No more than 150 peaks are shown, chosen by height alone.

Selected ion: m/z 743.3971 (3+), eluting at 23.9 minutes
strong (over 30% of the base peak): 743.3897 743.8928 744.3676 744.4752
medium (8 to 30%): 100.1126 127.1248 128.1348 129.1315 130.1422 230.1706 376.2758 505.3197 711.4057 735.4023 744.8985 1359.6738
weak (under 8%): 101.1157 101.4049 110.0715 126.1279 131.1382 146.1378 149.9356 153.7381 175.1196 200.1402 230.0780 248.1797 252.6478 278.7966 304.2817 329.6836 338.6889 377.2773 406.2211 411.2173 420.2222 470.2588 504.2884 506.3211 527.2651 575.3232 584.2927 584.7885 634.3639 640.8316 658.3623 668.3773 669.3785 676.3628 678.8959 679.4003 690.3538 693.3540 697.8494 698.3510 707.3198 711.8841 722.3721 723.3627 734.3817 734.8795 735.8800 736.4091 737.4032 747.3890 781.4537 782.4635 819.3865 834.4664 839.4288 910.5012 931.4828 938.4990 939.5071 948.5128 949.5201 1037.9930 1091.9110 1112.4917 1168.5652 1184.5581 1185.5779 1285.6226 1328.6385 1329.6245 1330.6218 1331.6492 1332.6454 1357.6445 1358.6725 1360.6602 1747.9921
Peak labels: 376.2758 -> y_1 +K(tmt); 505.3197 -> y_2 +E; 634.3639 -> y_3 +E; 735.4023 -> y_4 +T; 834.4664 -> y_5 +V; 948.5128 -> y_6 +N; 931.4828 -> y_14^2; 504.2884 -> b_2 +(tmt)-HH; 252.6478 -> b_2^2; 575.3232 -> b_3 +A; 676.3628 -> b_4 +T; 338.6889 -> b_4^2; 839.4288 -> b_5 +Y; 420.2222 -> b_5^2; 938.4990 -> b_6 +V; 527.2651 -> b_7^2 +N(deam); 584.2927 -> b_8^2 +N; 640.8316 -> b_9^2 +L; 697.8494 -> b_10^2 +N; 747.3890 -> b_11^2 +V; 658.3623 -> b_4-H2O; 329.6836 -> b_4-H2O^2; 411.2173 -> b_5-H2O^2; 910.5012 -> a_6; 737.4032 -> prec-H2O^3; 743.3897 -> prec^3; 110.0715 -> Imm-H; 230.1706 -> intact tag; 126.1279 -> tag reporter; 127.1248 -> tag reporter; 128.1348 -> tag reporter; 129.1315 -> tag reporter; 130.1422 -> tag reporter; 131.1382 -> tag reporter; 377.2773 -> y_1 isotope; 506.3211 -> y_2 isotope; 698.3510 -> b_10^2 isotope; 736.4091 -> y_4 isotope; 939.5071 -> b_6 isotope; 949.5201 -> y_6 isotope
Best match: (tmt)-HHATYVN(deam)NLNVTEEK(tmt)
Chance of being right: 0.90
Close rivals: (tmt)-HHATYVNN(deam)LNVTEEK(tmt) 0.10
The doubt is over which residue is modified.
PTMs: a TMT 6/10/11-plex tag on the N-terminus, deamidation on N7 and a TMT 6/10/11-plex tag on K15; Monoisotopic mass: 2227.1639 Da; Neutral mass: 2227.169 Da; Residues the ladder does not order: none

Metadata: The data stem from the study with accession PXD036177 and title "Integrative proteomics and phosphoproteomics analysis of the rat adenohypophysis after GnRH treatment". Sample from Rattus norvegicus. Recorded for this sample: material: adenohypophysis; multiplexed conditions: negative control and GnRH (gonadorelin) treated. The proteins underwent trypsin digestion. Peptides were fragmented with HCD and the spectra were recorded on Q Exactive HF.